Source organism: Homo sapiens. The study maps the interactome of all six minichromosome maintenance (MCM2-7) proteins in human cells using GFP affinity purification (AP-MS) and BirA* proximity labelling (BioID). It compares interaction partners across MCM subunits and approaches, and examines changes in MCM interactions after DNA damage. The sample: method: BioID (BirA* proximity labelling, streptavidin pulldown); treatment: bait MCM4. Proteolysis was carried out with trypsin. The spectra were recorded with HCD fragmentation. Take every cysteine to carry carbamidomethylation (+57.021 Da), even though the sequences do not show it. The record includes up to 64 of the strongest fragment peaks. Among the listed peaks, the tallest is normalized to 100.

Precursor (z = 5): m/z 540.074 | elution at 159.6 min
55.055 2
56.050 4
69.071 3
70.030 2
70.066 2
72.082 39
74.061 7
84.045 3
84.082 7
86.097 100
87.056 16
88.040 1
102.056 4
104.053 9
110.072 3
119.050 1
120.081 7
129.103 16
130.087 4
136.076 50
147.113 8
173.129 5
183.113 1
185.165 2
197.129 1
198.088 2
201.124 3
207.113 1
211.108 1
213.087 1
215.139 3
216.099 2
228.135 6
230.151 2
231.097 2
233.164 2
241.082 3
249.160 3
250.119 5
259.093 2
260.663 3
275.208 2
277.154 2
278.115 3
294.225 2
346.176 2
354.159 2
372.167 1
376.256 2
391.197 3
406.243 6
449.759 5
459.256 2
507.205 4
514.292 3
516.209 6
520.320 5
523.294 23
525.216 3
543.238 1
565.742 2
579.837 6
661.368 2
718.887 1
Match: EENKSDMNTVLNYIFSHAQVTKK, probability 90%
Modifications: none
Molecular formula: C117H186N32O39S
Calculated monoisotopic mass: 2695.3276 Da
Organism: Homo sapiens
Measured neutral mass: 2695.334 Da
Order taken from the database: N3-T9, V10-N12, H17-V20
Fragment ions: {"y1+": 147.11, "y1++": 74.06, "y2+": 275.21, "y3+": 376.26, "y7++": 406.24, "y8++": 449.76, "y9++": 523.29, "y10++": 579.84, "y11++": 661.37, "b2+": 259.09, "b9++": 525.22, "y1-H2O+": 129.10, "y1-NH3+": 130.09, "y9-H2O++": 514.29, "b2-H2O+": 241.08, "b9-H2O++": 516.21, "b10-H2O++": 565.74, "a1+": 102.06, "a2+": 231.10, "internal-TV-CO": 173.13, "internal-TV-H2O": 183.11, "internal-NT-H2O": 198.09, "internal-TV": 201.12, "internal-NT": 216.10, "internal-LN": 228.14, "internal-TK": 230.15, "internal-YI-CO": 249.16, "internal-NY-CO": 250.12, "internal-YI": 277.15, "internal-NY": 278.12, "internal-FSH-H2O": 354.16, "internal-FSH": 372.17, "internal-LNY": 391.20, "V immonium": 72.08, "E-H2O immonium": 84.05, "K-NH3 immonium": 84.08, "L/I immonium": 86.10, "N immonium": 87.06, "D immonium": 88.04, "M immonium": 104.05, "H immonium": 110.07, "F immonium": 120.08, "Y immonium": 136.08}